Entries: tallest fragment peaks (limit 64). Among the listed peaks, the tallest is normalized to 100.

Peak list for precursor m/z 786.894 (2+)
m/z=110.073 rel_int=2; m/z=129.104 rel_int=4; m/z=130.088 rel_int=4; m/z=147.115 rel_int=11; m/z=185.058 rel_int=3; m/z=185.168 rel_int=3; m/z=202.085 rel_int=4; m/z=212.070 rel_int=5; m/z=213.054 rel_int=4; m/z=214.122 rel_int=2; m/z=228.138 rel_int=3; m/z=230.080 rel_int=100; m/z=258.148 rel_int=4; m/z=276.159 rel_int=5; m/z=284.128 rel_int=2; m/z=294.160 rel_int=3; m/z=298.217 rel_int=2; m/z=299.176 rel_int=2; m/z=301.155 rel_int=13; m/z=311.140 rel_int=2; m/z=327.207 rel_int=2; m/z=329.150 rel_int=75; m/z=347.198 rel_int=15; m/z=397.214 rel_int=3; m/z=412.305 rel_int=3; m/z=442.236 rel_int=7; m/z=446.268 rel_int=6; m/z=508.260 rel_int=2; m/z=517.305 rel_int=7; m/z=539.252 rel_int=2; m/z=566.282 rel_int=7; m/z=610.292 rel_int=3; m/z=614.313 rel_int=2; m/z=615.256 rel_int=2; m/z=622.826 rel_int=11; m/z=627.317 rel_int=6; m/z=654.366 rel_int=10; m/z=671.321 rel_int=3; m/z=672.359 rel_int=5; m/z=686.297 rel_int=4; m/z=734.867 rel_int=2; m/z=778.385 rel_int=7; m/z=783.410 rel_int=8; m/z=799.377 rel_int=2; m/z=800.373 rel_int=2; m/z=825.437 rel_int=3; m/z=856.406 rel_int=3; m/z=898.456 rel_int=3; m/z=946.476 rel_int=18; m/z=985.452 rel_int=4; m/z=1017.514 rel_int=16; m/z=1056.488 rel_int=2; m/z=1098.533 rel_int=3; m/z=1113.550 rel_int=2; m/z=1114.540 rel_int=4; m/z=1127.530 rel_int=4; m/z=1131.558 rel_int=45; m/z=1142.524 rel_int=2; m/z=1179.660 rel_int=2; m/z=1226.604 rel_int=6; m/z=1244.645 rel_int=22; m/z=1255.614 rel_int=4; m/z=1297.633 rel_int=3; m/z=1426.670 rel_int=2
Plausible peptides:
  DNVINAYEHAVAEK [fairly confident]
Mods: none
Calculated mass: 1571.7580 Da
Organism: Brochothrix thermosphacta
Labelled peaks: 110.07 is imm. H, 129.10 is y1-18, 130.09 is y1-17, 147.12 is y1, 202.09 is a2, 212.07 is b2-18, 213.05 is b2-17, 214.12 is internal NV, 228.14 is internal IN, 230.08 is b2, 258.15 is y2-18, 276.16 is y2, 299.18 is internal INA, 301.16 is a3, 311.14 is b3-18, 327.21 is internal NVI, 329.15 is b3, 347.20 is y3, 442.24 is b4, 446.27 is y4, 517.31 is y5, 539.25 is b5-17, 566.28 is y10^2, 610.29 is b6-17, 614.31 is y11-17^2, 622.83 is y11^2, 627.32 is b6, 654.37 is y6, 672.36 is y12^2, 778.39 is precursor-17^2, 783.41 is y7, 946.48 is y8, 1017.51 is y9, 1056.49 is b9, 1113.55 is y10-18, 1114.54 is y10-17, 1127.53 is b10, 1131.56 is y10, 1226.60 is b11, 1244.65 is y11, 1297.63 is b12, 1426.67 is b13

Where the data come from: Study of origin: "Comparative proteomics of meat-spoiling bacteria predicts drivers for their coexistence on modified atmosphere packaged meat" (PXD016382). Sample details: material: bacterial cells; medium: meat simulation medium; time: exponential growth phase. Protease for the digest: trypsin. Run on Q Exactive HF-X, fragmented with HCD.